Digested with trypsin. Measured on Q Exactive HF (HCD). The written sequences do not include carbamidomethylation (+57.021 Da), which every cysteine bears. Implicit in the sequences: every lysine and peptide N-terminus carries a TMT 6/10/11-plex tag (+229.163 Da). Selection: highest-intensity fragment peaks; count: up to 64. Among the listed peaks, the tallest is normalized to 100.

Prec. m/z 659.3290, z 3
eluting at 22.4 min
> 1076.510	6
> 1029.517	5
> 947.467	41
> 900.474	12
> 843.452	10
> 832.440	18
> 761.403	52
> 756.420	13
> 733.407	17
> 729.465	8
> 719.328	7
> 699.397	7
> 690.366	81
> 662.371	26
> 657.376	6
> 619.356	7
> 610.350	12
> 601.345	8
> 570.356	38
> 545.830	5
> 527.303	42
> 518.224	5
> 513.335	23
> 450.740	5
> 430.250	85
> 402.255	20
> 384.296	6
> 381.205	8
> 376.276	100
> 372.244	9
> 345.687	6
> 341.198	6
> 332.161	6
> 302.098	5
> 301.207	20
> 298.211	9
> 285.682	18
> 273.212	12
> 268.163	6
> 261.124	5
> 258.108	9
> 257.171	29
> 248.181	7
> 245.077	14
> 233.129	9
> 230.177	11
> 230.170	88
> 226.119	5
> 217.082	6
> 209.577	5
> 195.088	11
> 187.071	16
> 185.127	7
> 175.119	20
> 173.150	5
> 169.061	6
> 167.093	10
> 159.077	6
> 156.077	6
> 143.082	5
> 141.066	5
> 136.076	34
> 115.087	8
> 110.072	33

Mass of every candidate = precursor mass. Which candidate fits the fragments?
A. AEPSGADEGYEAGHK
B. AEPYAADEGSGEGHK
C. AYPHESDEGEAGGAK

B, that is, AEPYAADEGSGEGHK. b and y ions with a match: 8 for A, 19 for B and 2 for C.

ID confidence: 99%
Peak annotations: 110.072 [imm H], 115.087 [AA-CO internal], 136.076 [imm Y], 143.082 [AA internal], 159.077 [AD-CO internal], 167.093 [GH-CO internal], 187.071 [AD internal], 195.088 [GH internal], 217.082 [DE-CO internal], 230.170 [whole tag], 233.129 [PY-CO internal], 245.077 [DE internal], 257.171 [y2(2+)], 258.108 [AAD internal], 261.124 [PY internal], 273.212 [a1], 285.682 [y3(2+)], 301.207 [b1], 302.098 [DEG internal], 332.161 [PYA internal], 341.198 [y4-H2O(2+)], 376.276 [y1], 402.255 [a2], 430.250 [b2], 450.740 [y7(2+)], 513.335 [y2], 518.224 [PYAAD internal], 527.303 [b3], 570.356 [y3], 662.371 [a4], 690.366 [b4], 699.397 [y4], 733.407 [a5], 756.420 [y5], 761.403 [b5], 832.440 [b6], 843.452 [y6], 900.474 [y7], 947.467 [b7], 1029.517 [y8], 1076.510 [b8]